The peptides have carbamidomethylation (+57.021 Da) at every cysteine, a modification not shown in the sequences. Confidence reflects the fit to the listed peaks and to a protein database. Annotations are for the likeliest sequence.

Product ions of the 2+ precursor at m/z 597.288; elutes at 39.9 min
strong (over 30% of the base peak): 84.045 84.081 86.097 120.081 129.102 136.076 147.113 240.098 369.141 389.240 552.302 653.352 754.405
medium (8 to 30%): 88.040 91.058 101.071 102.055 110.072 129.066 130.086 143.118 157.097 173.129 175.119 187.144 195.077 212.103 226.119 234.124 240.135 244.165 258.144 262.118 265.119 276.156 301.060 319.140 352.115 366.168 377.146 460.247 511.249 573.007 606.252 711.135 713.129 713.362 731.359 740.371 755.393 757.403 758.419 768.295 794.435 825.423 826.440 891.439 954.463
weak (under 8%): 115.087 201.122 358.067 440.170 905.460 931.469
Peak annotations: 84.045: a1 | 84.081: Imm-K-NH3 | 86.097: Imm-L/I | 101.071: Imm-Q | 102.055: Imm-E | 129.102: y1-H2O | 130.086: y1-NH3 | 136.076: Imm-Y | 147.113: y1 | 212.103: a2 | 240.098: b2 | 258.144: y2-H2O | 265.119: TY internal | 276.156: y2 | 352.115: b3-NH3 | 366.168: TTY internal | 369.141: b3 | 389.240: y3 | 552.302: y4 | 653.352: y5 | 754.405: y6
Match: (-17.03)-QQEATTYLEK
Match confidence: confident, 99%
PTMs: cyclisation to pyroglutamate on the N-terminus | Molecular formula: C52H80N12O20 | Calculated monoisotopic mass: 1192.5612 Da | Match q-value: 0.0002 | Protein: Proteasome subunit alpha type (SCL1, A0A1D8PJ20) | Taxon: Candida albicans | Stretches of unproven order: Q1-Q2

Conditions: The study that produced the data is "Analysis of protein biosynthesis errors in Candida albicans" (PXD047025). The sample under study is from Candida albicans. The study develops mass spectrometry and bioinformatics pipelines to detect low-level amino acid misincorporation across the Candida albicans proteome. It compares a wild-type strain with an engineered strain that misincorporates leucine at high levels at CUG codons. Each lysate was split into 8 gel fractions, and the fractions were reinjected using exclusion lists. Glass-bead lysis, then 12% SDS-PAGE with 8 gel fractions per lane and in-gel tryptic digestion. C18 nanoLC with a 92 min gradient on a Q Exactive, DDA top-10 HCD. Reinjections used exclusion lists of the most abundant peptides. Conditions of this sample: strain: T0; genotype: wild type; material: cells; medium: YPD; time: exponential phase (OD 1.0-1.5). Proteolytic enzyme: trypsin. Instrument: Q Exactive.